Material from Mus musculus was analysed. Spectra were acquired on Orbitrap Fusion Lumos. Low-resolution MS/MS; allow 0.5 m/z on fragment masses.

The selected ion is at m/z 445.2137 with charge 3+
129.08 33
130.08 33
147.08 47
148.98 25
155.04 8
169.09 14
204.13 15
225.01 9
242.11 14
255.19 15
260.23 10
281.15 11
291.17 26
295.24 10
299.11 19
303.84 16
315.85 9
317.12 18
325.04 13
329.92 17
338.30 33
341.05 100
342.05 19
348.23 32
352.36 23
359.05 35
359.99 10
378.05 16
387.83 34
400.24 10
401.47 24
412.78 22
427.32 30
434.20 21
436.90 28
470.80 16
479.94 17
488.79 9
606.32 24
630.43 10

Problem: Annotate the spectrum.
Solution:
147.08,y1+ +K
260.23,y2+ +L
434.20,y4+ +SS
630.43,y6+ +PV
315.85,y6++
400.24,b3+ +NER
359.05,b9+++
129.08,y1-H2O+
606.32,b5-H3PO4+
303.84,b5-H3PO4++
488.79,b9-H3PO4++
412.78,precursor-H3PO4+++

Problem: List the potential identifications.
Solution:
1. NERHS[+79.9663]PVSSLK - 0.99